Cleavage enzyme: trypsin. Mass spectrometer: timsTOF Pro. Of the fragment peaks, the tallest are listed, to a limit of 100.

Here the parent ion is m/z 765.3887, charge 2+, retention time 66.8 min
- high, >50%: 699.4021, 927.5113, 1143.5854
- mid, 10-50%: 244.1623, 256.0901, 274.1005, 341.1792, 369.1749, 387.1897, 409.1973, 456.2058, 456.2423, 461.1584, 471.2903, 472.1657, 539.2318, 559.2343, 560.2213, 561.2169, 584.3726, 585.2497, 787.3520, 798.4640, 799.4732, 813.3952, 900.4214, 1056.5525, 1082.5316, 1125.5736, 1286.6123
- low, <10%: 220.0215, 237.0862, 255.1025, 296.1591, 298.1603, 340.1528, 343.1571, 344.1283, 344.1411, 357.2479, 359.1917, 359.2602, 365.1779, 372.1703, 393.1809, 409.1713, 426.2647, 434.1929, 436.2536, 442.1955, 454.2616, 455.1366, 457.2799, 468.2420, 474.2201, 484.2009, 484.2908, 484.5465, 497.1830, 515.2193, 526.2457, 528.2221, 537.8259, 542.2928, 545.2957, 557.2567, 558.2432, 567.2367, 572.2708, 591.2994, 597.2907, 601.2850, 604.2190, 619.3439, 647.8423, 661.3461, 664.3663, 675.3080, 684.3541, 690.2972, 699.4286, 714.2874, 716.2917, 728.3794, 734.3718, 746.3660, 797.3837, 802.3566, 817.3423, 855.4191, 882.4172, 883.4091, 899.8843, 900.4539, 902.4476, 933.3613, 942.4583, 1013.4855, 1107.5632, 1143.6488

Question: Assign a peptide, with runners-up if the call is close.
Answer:
1) GDSLTEEVDLNLPK (99%)

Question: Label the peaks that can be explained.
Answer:
- 244.1623: y2 +PK
- 357.2479: y3 +L
- 471.2903: y4 +N
- 584.3726: y5 +L
- 699.4021: y6 +D
- 798.4640: y7 +V
- 927.5113: y8 +E
- 1056.5525: y9 +E
- 474.2201: b5
- 1286.6123: b12
- 454.2616: y4-NH3
- 456.2058: b5-H2O
- 585.2497: b6-H2O
- 714.2874: b7-H2O
- 343.1571: internal DLN
- 344.1411: internal EVD
- 456.2423: internal DLNL
- 799.4732: y7 iso1

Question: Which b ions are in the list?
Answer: b5 and b12.

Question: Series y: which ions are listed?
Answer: y2, y3, y4, y5, y6, y7, y8 and y9.

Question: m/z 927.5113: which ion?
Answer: The peak at m/z 927.5113 belongs to y8, i.e. the last 8 residues (EVDLNLPK), charge 1+.

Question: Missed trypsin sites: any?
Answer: The peptide contains none.